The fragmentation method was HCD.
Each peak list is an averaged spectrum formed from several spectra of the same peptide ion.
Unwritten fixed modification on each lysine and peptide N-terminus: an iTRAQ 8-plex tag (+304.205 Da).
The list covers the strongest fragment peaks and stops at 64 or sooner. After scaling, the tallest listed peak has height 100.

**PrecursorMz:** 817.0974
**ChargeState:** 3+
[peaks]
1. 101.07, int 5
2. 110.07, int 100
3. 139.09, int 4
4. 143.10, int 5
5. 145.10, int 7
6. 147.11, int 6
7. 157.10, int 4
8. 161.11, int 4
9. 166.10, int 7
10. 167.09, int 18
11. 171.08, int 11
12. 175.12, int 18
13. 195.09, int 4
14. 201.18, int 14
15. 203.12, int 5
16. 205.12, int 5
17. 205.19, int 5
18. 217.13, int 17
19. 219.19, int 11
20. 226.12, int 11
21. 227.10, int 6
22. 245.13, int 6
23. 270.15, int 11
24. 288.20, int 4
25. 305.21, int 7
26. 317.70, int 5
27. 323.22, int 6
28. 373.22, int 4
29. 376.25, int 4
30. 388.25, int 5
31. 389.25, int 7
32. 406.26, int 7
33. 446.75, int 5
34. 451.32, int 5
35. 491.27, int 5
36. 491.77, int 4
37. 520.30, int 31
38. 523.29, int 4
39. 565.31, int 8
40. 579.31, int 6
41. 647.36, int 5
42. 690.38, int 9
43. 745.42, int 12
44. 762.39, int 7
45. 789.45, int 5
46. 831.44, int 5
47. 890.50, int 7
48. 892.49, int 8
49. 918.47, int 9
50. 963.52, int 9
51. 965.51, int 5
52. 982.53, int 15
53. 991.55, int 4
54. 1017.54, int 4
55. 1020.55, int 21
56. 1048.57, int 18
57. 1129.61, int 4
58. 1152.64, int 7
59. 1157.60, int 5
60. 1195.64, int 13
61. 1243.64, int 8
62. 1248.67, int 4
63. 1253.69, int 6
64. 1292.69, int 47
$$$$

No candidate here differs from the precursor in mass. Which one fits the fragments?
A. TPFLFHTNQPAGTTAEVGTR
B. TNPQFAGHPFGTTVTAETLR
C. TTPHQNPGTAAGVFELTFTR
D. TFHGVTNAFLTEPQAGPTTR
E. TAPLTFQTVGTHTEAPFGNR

Choose B, TNPQFAGHPFGTTVTAETLR.

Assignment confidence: 99%
Labelled peaks: 175.12 y(1); 288.20 y(2); 389.25 y(3); 690.38 y(6); 789.45 y(7); 890.50 y(8); 991.55 y(9); 1048.57 y(10); 1195.64 y(11); 1292.69 y(12); 965.51 y(18)(2+); 406.26 b(1); 520.30 b(2); 745.42 b(4); 892.49 b(5); 963.52 b(6); 1020.55 b(7); 1157.60 b(8); 579.31 b(8)(2+); 1129.61 a(8); 167.09 GH-CO internal; 195.09 GH internal; 217.13 PF-CO internal; 226.12 PQ internal; 245.13 PF internal; 101.07 Imm-Q; 110.07 Imm-H; 305.21 tag ion